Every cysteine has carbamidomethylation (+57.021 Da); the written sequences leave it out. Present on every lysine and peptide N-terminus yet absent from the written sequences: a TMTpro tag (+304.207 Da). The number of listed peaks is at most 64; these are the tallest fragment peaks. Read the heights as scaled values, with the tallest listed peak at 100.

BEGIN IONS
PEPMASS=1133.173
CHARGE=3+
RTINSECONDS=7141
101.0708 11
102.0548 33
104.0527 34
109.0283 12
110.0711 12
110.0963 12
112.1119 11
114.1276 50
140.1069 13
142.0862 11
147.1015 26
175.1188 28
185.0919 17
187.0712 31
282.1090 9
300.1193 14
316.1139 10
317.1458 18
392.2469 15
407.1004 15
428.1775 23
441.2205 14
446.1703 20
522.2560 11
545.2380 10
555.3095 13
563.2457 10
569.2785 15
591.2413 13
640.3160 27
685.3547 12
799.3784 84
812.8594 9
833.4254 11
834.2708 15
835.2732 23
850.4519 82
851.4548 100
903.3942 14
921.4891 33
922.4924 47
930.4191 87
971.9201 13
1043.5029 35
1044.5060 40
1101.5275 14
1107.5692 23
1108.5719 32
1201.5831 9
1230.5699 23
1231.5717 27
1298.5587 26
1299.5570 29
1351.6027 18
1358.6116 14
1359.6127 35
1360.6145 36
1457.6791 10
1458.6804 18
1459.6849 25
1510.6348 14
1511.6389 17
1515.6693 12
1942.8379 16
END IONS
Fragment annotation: y1 = 175.1188, y3 = 441.2205, y4 = 569.2785, y5 = 640.3160, y7 = 850.4519, y8 = 921.4891, y9 = 1107.5692, b1 = 392.2469, b2 = 555.3095, b4 = 799.3784, b5 = 930.4191, b6 = 1043.5029, b9 = 1358.6116, b10 = 1457.6791, y7-NH3 = 833.4254, internal PSD-H2O = 282.1090, internal PSD = 300.1193, internal GEE = 316.1139, internal PSDQ = 428.1775, internal PSDQY[+79.9663]Y = 834.2708, imm Q = 101.0708, imm E = 102.0548, imm M = 104.0527, imm H = 110.0711, b6 isotope = 1044.5060, y9 isotope = 1108.5719, b10 isotope = 1458.6804, b10 2nd isotope = 1459.6849
Candidate sequences:
#1 SYEDMIGEEVPSDQY[+79.9663]YWAPLAQHER | 50%
#2 SYEDMIGEEVPSDQYY[+79.9663]WAPLAQHER | 40%
Organism: Homo sapiens
Measured neutral mass: 3396.497 Da

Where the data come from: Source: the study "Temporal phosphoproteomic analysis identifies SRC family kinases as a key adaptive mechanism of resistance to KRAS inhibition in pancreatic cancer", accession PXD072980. The sample is from Homo sapiens. The enzyme used for digestion was trypsin. Mass spectrometer Orbitrap Exploris 480, fragmentation HCD.